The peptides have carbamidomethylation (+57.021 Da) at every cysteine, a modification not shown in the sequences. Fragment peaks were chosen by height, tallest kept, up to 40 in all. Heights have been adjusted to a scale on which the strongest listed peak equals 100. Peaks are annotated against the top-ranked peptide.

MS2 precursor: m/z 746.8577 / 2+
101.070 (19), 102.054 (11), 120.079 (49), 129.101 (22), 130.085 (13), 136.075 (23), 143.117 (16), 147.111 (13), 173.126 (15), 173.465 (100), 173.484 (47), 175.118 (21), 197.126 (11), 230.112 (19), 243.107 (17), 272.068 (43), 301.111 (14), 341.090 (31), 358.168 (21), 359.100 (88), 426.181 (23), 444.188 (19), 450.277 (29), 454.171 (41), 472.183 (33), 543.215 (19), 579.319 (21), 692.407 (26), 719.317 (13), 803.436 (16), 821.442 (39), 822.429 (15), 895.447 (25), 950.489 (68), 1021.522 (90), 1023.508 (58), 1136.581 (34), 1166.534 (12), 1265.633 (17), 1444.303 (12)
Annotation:
  102.054 Imm-E
  120.079 Imm-F
  129.101 y1-H2O
  130.085 y1-NH3
  147.111 y1
  272.068 b2
  341.090 b3-H2O
  359.100 b3
  444.188 a4
  450.277 y3
  454.171 b4-H2O
  472.183 b4
  543.215 b5
  579.319 y4
  692.407 y5
  803.436 y6-H2O
  821.442 y6
  950.489 y7
  1021.522 y8
Best hit: CQ(-nh3)SLAEELEFRK, moderate
Observed mass: 1491.701 Da

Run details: The sample under study is from Labeo rohita. Proteins were cut into peptides with trypsin. Acquisition details: instrument Orbitrap Fusion, fragmentation HCD.